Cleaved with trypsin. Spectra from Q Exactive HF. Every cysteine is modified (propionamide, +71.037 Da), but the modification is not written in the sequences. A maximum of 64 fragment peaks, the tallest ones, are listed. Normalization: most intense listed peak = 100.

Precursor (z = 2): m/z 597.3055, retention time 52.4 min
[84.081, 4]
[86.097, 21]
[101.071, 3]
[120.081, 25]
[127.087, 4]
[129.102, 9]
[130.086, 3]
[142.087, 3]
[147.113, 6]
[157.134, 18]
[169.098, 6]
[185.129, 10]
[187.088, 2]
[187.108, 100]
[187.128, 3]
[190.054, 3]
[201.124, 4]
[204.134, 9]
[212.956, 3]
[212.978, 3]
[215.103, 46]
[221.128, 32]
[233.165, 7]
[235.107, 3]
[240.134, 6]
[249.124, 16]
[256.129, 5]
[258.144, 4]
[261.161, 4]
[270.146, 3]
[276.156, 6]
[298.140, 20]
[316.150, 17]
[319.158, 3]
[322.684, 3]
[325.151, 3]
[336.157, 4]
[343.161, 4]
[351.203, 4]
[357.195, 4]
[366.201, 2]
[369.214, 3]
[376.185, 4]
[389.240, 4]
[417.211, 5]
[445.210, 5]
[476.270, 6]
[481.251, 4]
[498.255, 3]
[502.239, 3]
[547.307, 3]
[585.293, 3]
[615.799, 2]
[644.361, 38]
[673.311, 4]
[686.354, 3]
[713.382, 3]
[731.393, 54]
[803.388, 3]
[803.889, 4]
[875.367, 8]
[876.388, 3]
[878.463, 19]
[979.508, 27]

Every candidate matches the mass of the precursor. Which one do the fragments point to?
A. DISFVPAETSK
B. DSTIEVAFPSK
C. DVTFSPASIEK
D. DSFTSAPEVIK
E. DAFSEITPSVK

DVTFSPASIEK, listed as C. Matching the b and y ions to the spectrum gives 5 for A, 1 for B, 13 for C, 1 for D and 1 for E.

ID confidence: 99%
Fragment annotation: {"84.081": "imm. K-NH3", "86.097": "imm. L/I", "120.081": "imm. F", "129.102": "y1-H2O", "130.086": "y1-NH3", "147.113": "y1", "169.098": "PA internal", "187.108": "a2", "201.124": "VT internal", "215.103": "b2", "221.128": "TF-CO internal", "235.107": "FS internal", "249.124": "TF internal", "256.129": "SPA internal", "258.144": "y2-H2O", "276.156": "y2", "298.140": "b3-H2O", "316.150": "b3", "322.684": "y6++", "336.157": "TFS internal", "343.161": "SPAS internal", "357.195": "y7-H2O++", "366.201": "y7++", "369.214": "PASI internal", "389.240": "y3", "445.210": "b4-H2O", "476.270": "y4", "481.251": "y9-H2O++", "498.255": "PASIE internal", "547.307": "y5", "644.361": "y6", "713.382": "y7-H2O", "731.393": "y7", "878.463": "y8", "979.508": "y9"}